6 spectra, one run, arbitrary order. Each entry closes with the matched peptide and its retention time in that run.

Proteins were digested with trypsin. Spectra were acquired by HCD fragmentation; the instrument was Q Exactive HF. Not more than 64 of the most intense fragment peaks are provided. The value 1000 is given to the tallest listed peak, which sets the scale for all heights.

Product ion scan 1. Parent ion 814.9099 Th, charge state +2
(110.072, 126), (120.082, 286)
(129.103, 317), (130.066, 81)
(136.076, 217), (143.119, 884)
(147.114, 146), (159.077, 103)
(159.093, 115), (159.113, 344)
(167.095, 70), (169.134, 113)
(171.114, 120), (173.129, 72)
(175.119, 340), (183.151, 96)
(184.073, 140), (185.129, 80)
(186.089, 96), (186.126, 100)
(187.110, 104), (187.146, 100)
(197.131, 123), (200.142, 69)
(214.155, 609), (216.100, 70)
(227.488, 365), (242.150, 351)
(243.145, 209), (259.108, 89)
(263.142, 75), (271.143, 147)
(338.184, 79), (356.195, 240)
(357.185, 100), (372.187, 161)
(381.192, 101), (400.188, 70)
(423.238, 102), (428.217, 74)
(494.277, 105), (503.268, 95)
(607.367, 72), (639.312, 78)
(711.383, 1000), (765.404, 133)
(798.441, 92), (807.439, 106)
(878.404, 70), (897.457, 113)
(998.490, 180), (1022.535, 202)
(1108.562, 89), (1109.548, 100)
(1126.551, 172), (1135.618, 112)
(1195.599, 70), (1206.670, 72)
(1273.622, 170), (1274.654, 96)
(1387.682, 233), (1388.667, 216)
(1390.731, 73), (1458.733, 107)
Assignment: (cam)-IANFQTADPLYYR
ID confidence: probable, 85%
Fragment ions: {"y5": 711.383, "a1": 143.119, "a2": 214.155, "b2": 242.150, "y1": 175.119, "imm F": 120.082, "b3": 356.195, "y11": 1387.682, "imm Y": 136.076, "y8": 998.490, "y9": 1126.551, "y10": 1273.622, "b1": 171.114, "y7": 897.457, "y9-NH3": 1109.548, "internal AN": 186.089, "b4": 503.268, "y9-H2O": 1108.562, "y2": 338.184}
RT (min): 23.5

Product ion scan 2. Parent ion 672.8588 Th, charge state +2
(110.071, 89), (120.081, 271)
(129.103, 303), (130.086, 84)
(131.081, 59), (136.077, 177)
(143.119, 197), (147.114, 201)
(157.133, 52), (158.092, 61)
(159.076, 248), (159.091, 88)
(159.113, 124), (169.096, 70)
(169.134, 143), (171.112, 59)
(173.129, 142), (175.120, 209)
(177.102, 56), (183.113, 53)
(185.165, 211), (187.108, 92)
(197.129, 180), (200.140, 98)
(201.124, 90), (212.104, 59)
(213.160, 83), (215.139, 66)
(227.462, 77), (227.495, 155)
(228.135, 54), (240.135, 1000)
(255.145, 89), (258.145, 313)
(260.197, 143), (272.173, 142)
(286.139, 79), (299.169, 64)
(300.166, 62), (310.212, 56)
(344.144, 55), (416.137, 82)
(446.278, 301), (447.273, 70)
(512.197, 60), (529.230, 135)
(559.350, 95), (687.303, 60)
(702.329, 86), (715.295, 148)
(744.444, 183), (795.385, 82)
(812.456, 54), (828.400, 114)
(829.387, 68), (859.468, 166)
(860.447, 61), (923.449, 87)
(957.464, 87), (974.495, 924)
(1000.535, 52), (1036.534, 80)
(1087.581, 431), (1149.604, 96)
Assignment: ASVLN(deam)DGQIWIK
ID confidence: confident, 98%
Fragment ions: {"b3-H2O": 240.135, "y8": 974.495, "y9": 1087.581, "b3": 258.145, "y1-H2O": 129.103, "y3": 446.278, "b2": 159.076, "internal VL-CO": 185.165, "y1": 147.114, "y6": 744.444, "y7": 859.468, "y2": 260.197, "internal SV-CO": 159.113, "internal SV": 187.108, "imm W": 159.091, "y8-NH3": 957.464, "y1-NH3": 130.086, "internal VL": 213.160, "internal SV-H2O": 169.096, "internal GQI": 299.169, "a2": 131.081, "internal LN(deam)D": 344.144}
RT (min): 23.9

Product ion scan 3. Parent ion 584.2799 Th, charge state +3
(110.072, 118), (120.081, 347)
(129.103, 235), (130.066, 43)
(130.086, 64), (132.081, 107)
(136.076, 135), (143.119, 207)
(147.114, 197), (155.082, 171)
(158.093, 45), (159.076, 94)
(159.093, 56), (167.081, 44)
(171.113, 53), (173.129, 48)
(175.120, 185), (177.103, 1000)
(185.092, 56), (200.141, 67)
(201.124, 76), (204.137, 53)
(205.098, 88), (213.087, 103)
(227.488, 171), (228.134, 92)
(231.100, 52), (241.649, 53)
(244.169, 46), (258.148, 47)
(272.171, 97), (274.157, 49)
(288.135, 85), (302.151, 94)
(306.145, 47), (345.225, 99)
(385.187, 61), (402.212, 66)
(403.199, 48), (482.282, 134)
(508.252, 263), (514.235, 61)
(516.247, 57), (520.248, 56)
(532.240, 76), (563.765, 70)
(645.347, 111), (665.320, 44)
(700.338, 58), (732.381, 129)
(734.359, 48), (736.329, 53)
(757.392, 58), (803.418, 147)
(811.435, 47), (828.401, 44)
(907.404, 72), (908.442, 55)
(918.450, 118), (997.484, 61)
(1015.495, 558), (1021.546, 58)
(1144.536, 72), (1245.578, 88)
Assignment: (cam)-FPGFTEPDASYHGLR
ID confidence: probable, 85%
Fragment ions: {"a1": 177.103, "y9": 1015.495, "imm F": 120.081, "y9^2+": 508.252, "internal GL-CO": 143.119, "y1": 175.120, "internal PG": 155.082, "y7": 803.418, "imm Y": 136.076, "y4": 482.282, "y6": 732.381, "y8": 918.450, "imm H": 110.072, "y5": 645.347, "internal PD": 213.087, "y3": 345.225, "b2": 302.151, "internal AS": 159.076, "y11": 1245.578, "b1": 205.098, "internal GFT-H2O": 288.135, "internal PGFTE": 532.240, "y10": 1144.536, "y10-H2O^2+": 563.765, "y7^2+": 402.212, "y9-H2O": 997.484, "y14^3+": 516.247, "internal PD-CO": 185.092, "internal GL": 171.113, "y4^2+": 241.649, "b6": 736.329, "internal TE": 231.100, "a2": 274.157, "internal PGFT": 403.199, "internal GFT": 306.145, "y1-NH3": 158.093}
RT (min): 21.4

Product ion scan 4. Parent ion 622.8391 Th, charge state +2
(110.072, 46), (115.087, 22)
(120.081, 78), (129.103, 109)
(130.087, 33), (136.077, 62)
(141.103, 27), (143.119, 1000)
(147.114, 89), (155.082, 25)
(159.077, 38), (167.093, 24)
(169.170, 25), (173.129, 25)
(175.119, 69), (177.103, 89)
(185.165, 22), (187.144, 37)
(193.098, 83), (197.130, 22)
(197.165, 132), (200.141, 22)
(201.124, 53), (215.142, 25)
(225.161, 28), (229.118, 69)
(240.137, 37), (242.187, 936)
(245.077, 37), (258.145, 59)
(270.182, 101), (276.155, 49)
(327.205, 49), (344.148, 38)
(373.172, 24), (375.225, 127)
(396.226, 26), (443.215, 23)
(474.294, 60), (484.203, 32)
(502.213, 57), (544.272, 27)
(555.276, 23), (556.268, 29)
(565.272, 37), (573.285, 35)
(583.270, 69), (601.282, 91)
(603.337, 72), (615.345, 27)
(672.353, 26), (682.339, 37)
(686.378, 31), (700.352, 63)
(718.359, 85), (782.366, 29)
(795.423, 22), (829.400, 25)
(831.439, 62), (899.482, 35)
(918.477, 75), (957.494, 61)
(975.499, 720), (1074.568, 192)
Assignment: (cam)-LVGSIDEVVEK
ID confidence: probable, 85%
Fragment ions: {"a1": 143.119, "a2": 242.187, "y9": 975.499, "y10": 1074.568, "y3": 375.225, "y1-H2O": 129.103, "b2": 270.182, "y1": 147.114, "y6": 718.359, "y8": 918.477, "y5": 603.337, "internal ID": 229.118, "y6-H2O": 700.352, "y7": 831.439, "y9-H2O": 957.494, "y4": 474.294, "y2-H2O": 258.145, "internal SI": 201.124, "y2": 276.155, "b3": 327.205, "internal DEV": 344.148, "internal DE": 245.077, "y1-NH3": 130.087, "b4-H2O": 396.226, "internal SI-CO": 173.129, "internal GSID": 373.172, "internal DEVV": 443.215}
RT (min): 21.0

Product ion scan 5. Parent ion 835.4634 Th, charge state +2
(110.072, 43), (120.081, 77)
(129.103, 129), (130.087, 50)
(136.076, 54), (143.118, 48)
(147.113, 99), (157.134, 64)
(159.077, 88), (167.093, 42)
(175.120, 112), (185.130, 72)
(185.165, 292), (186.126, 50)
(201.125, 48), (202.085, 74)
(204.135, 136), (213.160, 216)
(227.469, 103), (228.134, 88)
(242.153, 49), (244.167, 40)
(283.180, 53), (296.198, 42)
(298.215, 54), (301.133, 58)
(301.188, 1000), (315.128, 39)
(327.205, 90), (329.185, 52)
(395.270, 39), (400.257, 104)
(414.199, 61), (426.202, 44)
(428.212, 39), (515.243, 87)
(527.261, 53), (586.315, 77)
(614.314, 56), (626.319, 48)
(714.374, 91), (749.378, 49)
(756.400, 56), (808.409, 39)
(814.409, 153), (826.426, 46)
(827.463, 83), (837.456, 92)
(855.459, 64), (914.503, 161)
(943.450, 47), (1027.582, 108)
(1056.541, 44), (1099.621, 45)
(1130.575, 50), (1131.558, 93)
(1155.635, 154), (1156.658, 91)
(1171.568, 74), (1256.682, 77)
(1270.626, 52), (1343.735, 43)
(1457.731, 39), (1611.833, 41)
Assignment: VLNSTGALSLQE(cam)VPGK
ID confidence: probable, 90%
Fragment ions: {"y3": 301.188, "a2": 185.165, "b2": 213.160, "y8": 914.503, "y11": 1155.635, "y2": 204.135, "y1-H2O": 129.103, "y9": 1027.582, "y4": 400.257, "y1": 147.113, "y6": 714.374, "b3": 327.205, "internal LN": 228.134, "internal TG": 159.077, "internal SLQE(cam)": 515.243, "y7": 827.463, "y12": 1256.682, "y5": 586.315, "internal AL": 185.130, "internal AL-CO": 157.134, "internal QE(cam)V": 414.199, "y3-H2O": 283.180, "internal SLQ": 329.185, "y1-NH3": 130.087, "y2-H2O": 186.126, "b7-NH3": 626.319, "internal LS": 201.125, "b9-NH3": 826.426, "y13": 1343.735, "internal LQE(cam)": 428.212, "internal QE(cam)": 315.128}
RT (min): 20.7

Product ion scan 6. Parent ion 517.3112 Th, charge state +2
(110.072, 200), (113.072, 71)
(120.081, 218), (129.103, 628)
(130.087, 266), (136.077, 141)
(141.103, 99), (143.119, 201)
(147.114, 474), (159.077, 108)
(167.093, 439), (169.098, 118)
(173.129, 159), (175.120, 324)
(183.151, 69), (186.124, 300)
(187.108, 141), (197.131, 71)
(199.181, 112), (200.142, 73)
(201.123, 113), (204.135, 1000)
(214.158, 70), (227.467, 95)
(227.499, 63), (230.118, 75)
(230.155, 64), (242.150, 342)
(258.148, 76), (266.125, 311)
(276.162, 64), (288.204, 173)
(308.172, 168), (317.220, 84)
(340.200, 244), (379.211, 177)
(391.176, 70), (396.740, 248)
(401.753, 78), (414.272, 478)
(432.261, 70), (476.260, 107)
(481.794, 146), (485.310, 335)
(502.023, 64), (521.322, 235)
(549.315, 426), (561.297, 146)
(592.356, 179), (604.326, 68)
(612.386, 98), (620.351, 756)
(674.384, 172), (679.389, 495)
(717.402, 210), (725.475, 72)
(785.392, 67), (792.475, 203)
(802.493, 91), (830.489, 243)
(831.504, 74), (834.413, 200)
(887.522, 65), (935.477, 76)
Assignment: AGIIH(cam)APIGK
ID confidence: probable, 90%
Fragment ions: {"y2": 204.135, "b6": 620.351, "y1-H2O": 129.103, "y6": 679.389, "y4": 414.272, "y1": 147.114, "b5": 549.315, "b3": 242.150, "y5": 485.310, "internal H(cam)A": 266.125, "y2-H2O": 186.124, "y1-NH3": 130.087, "y7^2+": 396.740, "y6^2+": 340.200, "b8": 830.489, "a5": 521.322, "b7": 717.402, "y7": 792.475, "imm H": 110.072, "a6": 592.356, "internal IH(cam)A": 379.211, "internal IH(cam)": 308.172, "y9^2+": 481.794, "y2-NH3": 187.108, "internal AP": 169.098, "internal IH(cam)AP": 476.260, "internal AP-CO": 141.103, "a8": 802.493, "y3": 317.220, "a3": 214.158}
RT (min): 15.7